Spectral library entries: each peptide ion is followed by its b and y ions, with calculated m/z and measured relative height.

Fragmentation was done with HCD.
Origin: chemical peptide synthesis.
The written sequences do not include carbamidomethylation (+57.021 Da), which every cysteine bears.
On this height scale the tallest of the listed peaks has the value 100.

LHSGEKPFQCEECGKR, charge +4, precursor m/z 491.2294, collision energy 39
m/z:175.12 | relInt:73 | ion:y(1); m/z:251.15 | relInt:100 | ion:b(2); m/z:260.64 | relInt:16 | ion:y(4)^2; m/z:303.21 | relInt:10 | ion:y(2); m/z:325.16 | relInt:3 | ion:y(5)^2; m/z:338.18 | relInt:8 | ion:b(3); m/z:360.24 | relInt:54 | ion:y(3); m/z:437.53 | relInt:4 | ion:y(10)^3;
m/z:469.69 | relInt:7 | ion:y(7)^2; m/z:512.76 | relInt:4 | ion:b(9)^2; m/z:520.27 | relInt:73 | ion:y(4); m/z:524.25 | relInt:8 | ion:b(5); m/z:533.72 | relInt:5 | ion:y(8)^2; m/z:607.26 | relInt:10 | ion:y(9)^2; m/z:649.31 | relInt:51 | ion:y(5); m/z:652.34 | relInt:4 | ion:b(6);
m/z:655.78 | relInt:20 | ion:y(10)^2; m/z:719.83 | relInt:4 | ion:y(11)^2; m/z:778.35 | relInt:32 | ion:y(6); m/z:784.35 | relInt:4 | ion:y(12)^2; m/z:938.38 | relInt:43 | ion:y(7); m/z:1066.44 | relInt:15 | ion:y(8); m/z:1213.51 | relInt:9 | ion:y(9); m/z:1310.56 | relInt:6 | ion:y(10)

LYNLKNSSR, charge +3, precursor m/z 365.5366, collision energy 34
m/z:175.12 | relInt:100 | ion:y(1); m/z:277.15 | relInt:9 | ion:b(2); m/z:296.16 | relInt:16 | ion:y(5)^2; m/z:349.18 | relInt:29 | ion:y(3); m/z:352.71 | relInt:19 | ion:y(6)^2; m/z:409.73 | relInt:29 | ion:y(7)^2; m/z:463.23 | relInt:92 | ion:y(4); m/z:491.26 | relInt:29 | ion:y(8)^2;
m/z:591.32 | relInt:79 | ion:y(5); m/z:704.40 | relInt:36 | ion:y(6); m/z:818.45 | relInt:15 | ion:y(7)

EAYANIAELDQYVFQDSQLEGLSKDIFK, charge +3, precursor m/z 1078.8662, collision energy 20
m/z:201.09 | relInt:14 | ion:b(2); m/z:294.18 | relInt:2 | ion:y(2); m/z:364.15 | relInt:27 | ion:b(3); m/z:407.27 | relInt:3 | ion:y(3); m/z:435.19 | relInt:20 | ion:b(4); m/z:549.23 | relInt:20 | ion:b(5); m/z:662.31 | relInt:57 | ion:b(6); m/z:682.87 | relInt:4 | ion:y(12)^2;
m/z:733.35 | relInt:13 | ion:b(7); m/z:737.42 | relInt:4 | ion:y(6); m/z:740.39 | relInt:5 | ion:y(13)^2; m/z:804.42 | relInt:4 | ion:y(14)^2; m/z:862.39 | relInt:7 | ion:b(8); m/z:877.95 | relInt:15 | ion:y(15)^2; m/z:907.52 | relInt:3 | ion:y(8); m/z:927.49 | relInt:9 | ion:y(16)^2;
m/z:975.48 | relInt:6 | ion:b(9); m/z:1009.02 | relInt:5 | ion:y(17)^2; m/z:1130.56 | relInt:31 | ion:y(19)^2; m/z:1187.10 | relInt:32 | ion:y(20)^2; m/z:1251.62 | relInt:39 | ion:y(21)^2; m/z:1287.14 | relInt:100 | ion:y(22)^2; m/z:1343.68 | relInt:12 | ion:y(23)^2; m/z:1400.71 | relInt:18 | ion:y(24)^2;
m/z:1436.22 | relInt:12 | ion:y(25)^2; m/z:1479.77 | relInt:2 | ion:y(13); m/z:1754.90 | relInt:2 | ion:y(15)

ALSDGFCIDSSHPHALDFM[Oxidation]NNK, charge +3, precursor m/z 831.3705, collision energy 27
m/z:147.11 | relInt:13 | ion:y(1); m/z:185.13 | relInt:70 | ion:b(2); m/z:261.16 | relInt:14 | ion:y(2); m/z:272.16 | relInt:24 | ion:b(3); m/z:387.19 | relInt:10 | ion:b(4); m/z:444.21 | relInt:7 | ion:b(5); m/z:601.78 | relInt:24 | ion:y(10)^2; m/z:669.30 | relInt:17 | ion:y(5);
m/z:757.35 | relInt:31 | ion:y(13)^2; m/z:814.86 | relInt:74 | ion:y(14)^2; m/z:871.40 | relInt:50 | ion:y(15)^2; m/z:897.41 | relInt:10 | ion:y(7); m/z:951.42 | relInt:87 | ion:y(16)^2; m/z:968.45 | relInt:11 | ion:y(8); m/z:1024.95 | relInt:28 | ion:y(17)^2; m/z:1053.46 | relInt:72 | ion:y(18)^2;
m/z:1105.51 | relInt:13 | ion:y(9); m/z:1110.98 | relInt:31 | ion:y(19)^2; m/z:1154.49 | relInt:100 | ion:y(20)^2; m/z:1202.56 | relInt:29 | ion:y(10)

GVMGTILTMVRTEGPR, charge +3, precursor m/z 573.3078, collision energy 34
m/z:157.10 | relInt:12 | ion:b(2); m/z:175.12 | relInt:7 | ion:y(1); m/z:272.17 | relInt:3 | ion:y(2); m/z:288.14 | relInt:2 | ion:b(3); m/z:329.19 | relInt:14 | ion:y(3); m/z:473.25 | relInt:3 | ion:y(8)^2; m/z:523.77 | relInt:15 | ion:y(9)^2; m/z:559.28 | relInt:3 | ion:y(5);
m/z:559.29 | relInt:3 | ion:b(6); m/z:580.32 | relInt:35 | ion:y(10)^2; m/z:580.32 | relInt:35 | ion:b(11)^2; m/z:636.86 | relInt:25 | ion:y(11)^2; m/z:687.38 | relInt:21 | ion:y(12)^2; m/z:715.89 | relInt:100 | ion:y(13)^2; m/z:772.40 | relInt:17 | ion:b(15)^2; m/z:773.42 | relInt:8 | ion:b(8);
m/z:781.41 | relInt:80 | ion:y(14)^2

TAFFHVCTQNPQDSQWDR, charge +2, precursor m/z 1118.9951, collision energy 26
m/z:175.12 | relInt:40 | ion:y(1); m/z:290.15 | relInt:9 | ion:y(2); m/z:320.16 | relInt:20 | ion:b(3); m/z:476.23 | relInt:7 | ion:y(3); m/z:604.28 | relInt:67 | ion:y(4); m/z:604.29 | relInt:67 | ion:b(5); m/z:691.32 | relInt:85 | ion:y(5); m/z:703.36 | relInt:98 | ion:b(6);
m/z:806.34 | relInt:7 | ion:y(6); m/z:863.39 | relInt:26 | ion:b(7); m/z:885.88 | relInt:100 | ion:y(14)^2; m/z:959.42 | relInt:62 | ion:y(15)^2; m/z:964.43 | relInt:22 | ion:b(8); m/z:1031.45 | relInt:95 | ion:y(8); m/z:1032.95 | relInt:50 | ion:y(16)^2; m/z:1092.49 | relInt:24 | ion:b(9);
m/z:1145.50 | relInt:42 | ion:y(9); m/z:1206.54 | relInt:53 | ion:b(10); m/z:1273.56 | relInt:8 | ion:y(10); m/z:1374.60 | relInt:30 | ion:y(11); m/z:1534.63 | relInt:56 | ion:y(12); m/z:1633.70 | relInt:24 | ion:y(13); m/z:1633.71 | relInt:24 | ion:b(14)

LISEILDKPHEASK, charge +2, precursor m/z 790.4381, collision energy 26
m/z:147.11 | relInt:2 | ion:y(1); m/z:227.18 | relInt:18 | ion:b(2); m/z:234.14 | relInt:8 | ion:y(2); m/z:305.18 | relInt:12 | ion:y(3); m/z:314.21 | relInt:7 | ion:b(3); m/z:434.22 | relInt:7 | ion:y(4); m/z:443.25 | relInt:35 | ion:b(4); m/z:512.77 | relInt:2 | ion:y(9)^2;
m/z:556.33 | relInt:22 | ion:b(5); m/z:569.32 | relInt:11 | ion:y(10)^2; m/z:571.28 | relInt:3 | ion:y(5); m/z:633.84 | relInt:11 | ion:y(11)^2; m/z:638.35 | relInt:6 | ion:b(11)^2; m/z:668.34 | relInt:42 | ion:y(6); m/z:669.42 | relInt:5 | ion:b(6); m/z:673.87 | relInt:12 | ion:b(12)^2;
m/z:677.35 | relInt:100 | ion:y(12)^2; m/z:717.39 | relInt:20 | ion:b(13)^2; m/z:733.90 | relInt:15 | ion:y(13)^2; m/z:784.45 | relInt:18 | ion:b(7); m/z:796.43 | relInt:38 | ion:y(7); m/z:911.46 | relInt:37 | ion:y(8); m/z:1024.54 | relInt:51 | ion:y(9); m/z:1137.63 | relInt:19 | ion:y(10);
m/z:1146.65 | relInt:4 | ion:b(10); m/z:1266.67 | relInt:5 | ion:y(11); m/z:1275.69 | relInt:10 | ion:b(11); m/z:1346.73 | relInt:7 | ion:b(12); m/z:1353.70 | relInt:41 | ion:y(12)

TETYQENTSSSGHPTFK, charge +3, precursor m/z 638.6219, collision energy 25
m/z:147.11 | relInt:9 | ion:y(1); m/z:231.10 | relInt:53 | ion:b(2); m/z:294.18 | relInt:4 | ion:y(2); m/z:332.15 | relInt:12 | ion:b(3); m/z:430.72 | relInt:4 | ion:y(8)^2; m/z:474.23 | relInt:5 | ion:y(9)^2; m/z:492.28 | relInt:22 | ion:y(4); m/z:581.78 | relInt:19 | ion:y(11)^2;
m/z:646.30 | relInt:36 | ion:y(12)^2; m/z:686.36 | relInt:6 | ion:y(6); m/z:710.33 | relInt:46 | ion:y(13)^2; m/z:773.39 | relInt:7 | ion:y(7); m/z:791.86 | relInt:56 | ion:y(14)^2; m/z:842.38 | relInt:100 | ion:y(15)^2; m/z:860.43 | relInt:13 | ion:y(8); m/z:947.46 | relInt:11 | ion:y(9);
m/z:1048.51 | relInt:7 | ion:y(10)

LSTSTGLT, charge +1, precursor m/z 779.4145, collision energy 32
m/z:120.07 | relInt:19 | ion:y(1); m/z:201.12 | relInt:100 | ion:b(2); m/z:233.15 | relInt:59 | ion:y(2); m/z:290.17 | relInt:22 | ion:y(3); m/z:302.17 | relInt:41 | ion:b(3); m/z:389.20 | relInt:21 | ion:b(4); m/z:391.22 | relInt:56 | ion:y(4); m/z:478.25 | relInt:32 | ion:y(5);
m/z:490.25 | relInt:26 | ion:b(5); m/z:547.27 | relInt:95 | ion:b(6); m/z:579.30 | relInt:31 | ion:y(6); m/z:660.36 | relInt:67 | ion:b(7); m/z:666.33 | relInt:13 | ion:y(7)